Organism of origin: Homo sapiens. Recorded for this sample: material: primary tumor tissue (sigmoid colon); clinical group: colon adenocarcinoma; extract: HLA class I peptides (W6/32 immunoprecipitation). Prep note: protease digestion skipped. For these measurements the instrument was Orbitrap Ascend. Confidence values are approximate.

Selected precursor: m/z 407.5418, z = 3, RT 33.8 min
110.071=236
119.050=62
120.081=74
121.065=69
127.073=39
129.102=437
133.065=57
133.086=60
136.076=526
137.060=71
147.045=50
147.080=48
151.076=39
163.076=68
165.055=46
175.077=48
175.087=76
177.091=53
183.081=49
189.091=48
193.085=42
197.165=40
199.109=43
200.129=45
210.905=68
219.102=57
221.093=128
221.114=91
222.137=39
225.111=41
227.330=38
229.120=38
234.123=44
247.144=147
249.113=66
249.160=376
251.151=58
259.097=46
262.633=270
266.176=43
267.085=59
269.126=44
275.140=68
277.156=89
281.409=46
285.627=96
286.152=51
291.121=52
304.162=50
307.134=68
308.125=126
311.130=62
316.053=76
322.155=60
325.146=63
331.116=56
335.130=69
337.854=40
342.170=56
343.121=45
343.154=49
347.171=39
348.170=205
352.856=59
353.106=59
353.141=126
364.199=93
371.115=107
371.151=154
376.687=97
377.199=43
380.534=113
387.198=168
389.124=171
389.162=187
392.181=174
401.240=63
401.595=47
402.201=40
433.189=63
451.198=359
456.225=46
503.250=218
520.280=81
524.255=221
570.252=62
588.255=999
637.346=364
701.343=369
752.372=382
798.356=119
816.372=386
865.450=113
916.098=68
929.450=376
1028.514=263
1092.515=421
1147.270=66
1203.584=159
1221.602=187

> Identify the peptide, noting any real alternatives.
1. KYLDIHERM(+15.99), probability 0.99

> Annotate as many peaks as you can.
  110.071 H immonium
  136.076 Y immonium
  275.140 b2-NH3
  285.627 y4-H2O^2
  322.155 y2
  342.170 y5-H2O^2
  377.199 b6-NH3^2
  387.198 y3-CH4SO
  392.181 YLD internal
  433.189 y3-H2O
  451.198 y3
  456.225 y7-H2O^2
  503.250 b4-NH3
  520.280 b4
  524.255 y4-CH4SO
  570.252 y4-H2O
  588.255 y4
  637.346 y5-CH4SO
  701.343 y5
  752.372 y6-CH4SO
  798.356 y6-H2O
  816.372 y6
  865.450 y7-CH4SO
  929.450 y7
  1028.514 y8-CH4SO
  1092.515 y8

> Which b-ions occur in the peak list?
b4.

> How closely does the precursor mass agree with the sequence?
The computed m/z is 407.5413; the error is therefore +1.3 ppm.

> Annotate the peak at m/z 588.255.
The ion y4 accounts for m/z 588.255: the last 4 residues (HERM), charge 1+.

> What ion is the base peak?
You are looking at y4 at m/z 588.255, which corresponds to the last 4 residues (HERM), charge 1+.